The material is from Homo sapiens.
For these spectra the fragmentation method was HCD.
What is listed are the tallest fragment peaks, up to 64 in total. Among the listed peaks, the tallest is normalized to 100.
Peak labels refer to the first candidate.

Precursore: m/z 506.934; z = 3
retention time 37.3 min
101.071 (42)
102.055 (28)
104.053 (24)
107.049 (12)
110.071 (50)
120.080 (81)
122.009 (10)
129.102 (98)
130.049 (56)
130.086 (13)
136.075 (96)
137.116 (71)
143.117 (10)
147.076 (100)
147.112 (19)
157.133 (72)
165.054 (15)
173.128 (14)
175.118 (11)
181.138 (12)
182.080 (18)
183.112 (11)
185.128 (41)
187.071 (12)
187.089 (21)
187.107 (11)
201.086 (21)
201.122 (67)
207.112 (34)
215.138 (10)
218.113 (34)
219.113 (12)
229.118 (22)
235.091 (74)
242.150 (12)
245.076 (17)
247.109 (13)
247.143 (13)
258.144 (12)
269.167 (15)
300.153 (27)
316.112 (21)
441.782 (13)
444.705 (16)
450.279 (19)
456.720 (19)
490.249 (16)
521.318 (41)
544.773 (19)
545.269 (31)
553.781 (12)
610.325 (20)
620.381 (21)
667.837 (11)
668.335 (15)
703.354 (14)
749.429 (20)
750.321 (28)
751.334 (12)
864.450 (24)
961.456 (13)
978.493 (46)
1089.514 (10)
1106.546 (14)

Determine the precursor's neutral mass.
The m/z less the proton mass (1.00728), all multiplied by 3, is 1517.780 Da.

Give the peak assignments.
129.102 is y1-H2O | 120.080 is imm F | 157.133 is a2 | 978.493 is y8 | 101.071 is imm Q | 185.128 is b2 | 521.318 is y4 | 545.269 is y9-NH3++ | 102.055 is imm E | 300.153 is b3 | 864.450 is y7 | 620.381 is y5 | 610.325 is y10++ | 749.429 is y6 | 544.773 is y9-H2O++ | 450.279 is y3 | 147.112 is y1 | 668.335 is y11++ M+1 | 1106.546 is y9 | 703.354 is y12++ | 130.086 is y1-NH3 | 961.456 is y8-NH3 | 553.781 is y9++ | 667.837 is y11++ | 1089.514 is y9-NH3

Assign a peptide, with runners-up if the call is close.
LADLQNDEVAFRK
Confidence in the match: 99%